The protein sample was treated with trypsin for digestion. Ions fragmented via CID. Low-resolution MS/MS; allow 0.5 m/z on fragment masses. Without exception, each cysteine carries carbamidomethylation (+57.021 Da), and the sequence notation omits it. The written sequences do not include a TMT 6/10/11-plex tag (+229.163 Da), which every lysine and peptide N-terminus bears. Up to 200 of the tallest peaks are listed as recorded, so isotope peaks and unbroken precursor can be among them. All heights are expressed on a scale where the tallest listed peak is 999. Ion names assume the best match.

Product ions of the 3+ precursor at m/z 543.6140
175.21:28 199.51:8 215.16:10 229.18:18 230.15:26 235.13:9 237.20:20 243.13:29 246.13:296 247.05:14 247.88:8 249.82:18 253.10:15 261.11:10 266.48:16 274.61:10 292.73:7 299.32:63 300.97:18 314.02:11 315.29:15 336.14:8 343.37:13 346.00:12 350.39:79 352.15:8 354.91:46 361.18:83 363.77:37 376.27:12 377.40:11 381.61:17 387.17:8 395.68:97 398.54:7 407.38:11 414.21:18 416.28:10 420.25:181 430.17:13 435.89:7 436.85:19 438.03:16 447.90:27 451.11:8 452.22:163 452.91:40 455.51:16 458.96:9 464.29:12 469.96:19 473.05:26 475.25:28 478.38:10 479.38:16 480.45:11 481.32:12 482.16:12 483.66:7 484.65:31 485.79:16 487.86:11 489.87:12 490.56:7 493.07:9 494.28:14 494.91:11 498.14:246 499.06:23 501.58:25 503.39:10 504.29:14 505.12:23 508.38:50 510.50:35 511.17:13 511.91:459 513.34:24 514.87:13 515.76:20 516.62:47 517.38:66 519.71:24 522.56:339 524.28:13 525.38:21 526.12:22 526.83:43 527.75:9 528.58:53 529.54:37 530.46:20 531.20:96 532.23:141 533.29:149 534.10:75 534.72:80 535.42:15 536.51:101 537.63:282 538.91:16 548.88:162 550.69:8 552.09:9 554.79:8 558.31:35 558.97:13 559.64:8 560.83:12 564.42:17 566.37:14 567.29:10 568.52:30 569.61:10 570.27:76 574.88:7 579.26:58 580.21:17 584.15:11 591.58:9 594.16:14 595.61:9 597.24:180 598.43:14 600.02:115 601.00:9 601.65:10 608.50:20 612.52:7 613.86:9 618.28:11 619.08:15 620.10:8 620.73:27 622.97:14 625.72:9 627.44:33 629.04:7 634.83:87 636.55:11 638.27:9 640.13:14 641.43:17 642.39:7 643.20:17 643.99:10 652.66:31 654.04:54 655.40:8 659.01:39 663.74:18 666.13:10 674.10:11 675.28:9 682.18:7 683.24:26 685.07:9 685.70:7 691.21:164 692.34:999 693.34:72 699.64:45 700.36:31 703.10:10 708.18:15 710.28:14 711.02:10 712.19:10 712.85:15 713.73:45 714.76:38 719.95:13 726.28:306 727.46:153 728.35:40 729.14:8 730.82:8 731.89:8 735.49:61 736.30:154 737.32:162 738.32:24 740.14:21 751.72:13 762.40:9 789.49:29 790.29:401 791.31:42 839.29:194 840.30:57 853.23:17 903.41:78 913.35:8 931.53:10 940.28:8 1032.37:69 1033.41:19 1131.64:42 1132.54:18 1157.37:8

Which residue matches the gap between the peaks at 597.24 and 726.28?
That is a gap of 129.04, so it matches glutamate (E) (residue mass 129.04).

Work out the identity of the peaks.
y2 +AR 246.13
y3 +D 361.18
y4 +H 498.14
y5 +V 597.24
y6 +E 726.28
y6²⁺ 363.77
y7 +I 839.29
y7²⁺ 420.25
b3 +SVD 531.20
b4 +C 691.21
b5 +V 790.29
b5²⁺ 395.68
b6 +I 903.41
b6²⁺ 452.22
b7 +E 1032.37
b8 +V 1131.64
b9²⁺ +H 634.83
b10²⁺ +D 692.34
y5-H2O 579.26
prec-H2O³⁺ 537.63
y4 M+1 499.06
y5-H2O M+1 580.21
y5 M+1 598.43
y6 M+1 727.46
b5 M+1 791.31
y7 M+1 840.30
b7 M+1 1033.41
b8 M+1 1132.54

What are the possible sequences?
SVDCVIEVHDAR (confident)

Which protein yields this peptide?
Mitochondrial ribosome-associated GTPase 1 (Mtg1, Q8R2R6), residues 47 to 58.

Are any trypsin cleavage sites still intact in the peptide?
No missed cleavages.

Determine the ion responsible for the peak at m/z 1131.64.
That's b8 at m/z 1131.64, in other words the first 8 residues (SVDCVIEV), charge 1+.